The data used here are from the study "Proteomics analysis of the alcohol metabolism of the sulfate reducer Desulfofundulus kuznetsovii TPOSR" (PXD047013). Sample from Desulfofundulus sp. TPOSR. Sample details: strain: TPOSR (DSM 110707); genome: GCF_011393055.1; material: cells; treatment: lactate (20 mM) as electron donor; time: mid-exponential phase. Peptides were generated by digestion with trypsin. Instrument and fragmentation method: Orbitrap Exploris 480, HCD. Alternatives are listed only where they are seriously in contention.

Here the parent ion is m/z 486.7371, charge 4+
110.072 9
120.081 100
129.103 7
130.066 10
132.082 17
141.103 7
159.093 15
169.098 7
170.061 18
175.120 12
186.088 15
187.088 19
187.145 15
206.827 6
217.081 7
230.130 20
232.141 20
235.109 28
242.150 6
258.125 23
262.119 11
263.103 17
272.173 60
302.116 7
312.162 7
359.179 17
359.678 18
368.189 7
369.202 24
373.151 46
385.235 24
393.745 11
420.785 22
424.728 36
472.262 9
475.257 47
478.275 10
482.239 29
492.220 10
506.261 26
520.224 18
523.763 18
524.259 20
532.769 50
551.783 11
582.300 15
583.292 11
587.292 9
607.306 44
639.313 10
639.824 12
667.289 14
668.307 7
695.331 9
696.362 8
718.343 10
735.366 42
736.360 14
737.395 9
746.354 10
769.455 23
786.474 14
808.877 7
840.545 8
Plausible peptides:
1. AWDFFNVDTIQTHHGR - firm
Mods: none | Formula: C88H122N26O25 | Bonds covered: 14 of 15 | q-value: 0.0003 | Source protein: 2-oxoglutarate ferredoxin oxidoreductase subunit beta (SAMN02745219_02101, A0A1M6HU90) | Neutral mass: 1942.919 Da | Specificity: one end was not made by the enzyme
Fragment annotation:
110.072 9 H immonium
120.081 100 F immonium
129.103 7 none
130.066 10 none
132.082 17 none
141.103 7 none
159.093 15 W immonium
169.098 7 none
170.061 18 none
175.120 12 y1
186.088 15 none
187.088 19 none
187.145 15 none
206.827 6 none
217.081 7 internal-DT
230.130 20 a2
232.141 20 y2
235.109 28 internal-DF-CO
242.150 6 internal-IQ
258.125 23 b2
262.119 11 internal-FN
263.103 17 internal-DF
272.173 60 none
302.116 7 internal-WD
312.162 7 none
359.179 17 y6-H2O++
359.678 18 y6-NH3++
368.189 7 y6++
369.202 24 y3
373.151 46 b3
385.235 24 none
393.745 11 none
420.785 22 none
424.728 36 y7++
472.262 9 none
475.257 47 y8++
478.275 10 none
482.239 29 parent-H2O++++
492.220 10 none
506.261 26 y4
520.224 18 b4
523.763 18 y9-H2O++
524.259 20 y9-NH3++
532.769 50 y9++
551.783 11 none
582.300 15 y10++
583.292 11 none
587.292 9 none
607.306 44 y5
639.313 10 y11++
639.824 12 none
667.289 14 b5
668.307 7 none
695.331 9 none
696.362 8 none
718.343 10 y6-NH3
735.366 42 y6
736.360 14 none
737.395 9 none
746.354 10 none
769.455 23 none
786.474 14 none
808.877 7 none
840.545 8 none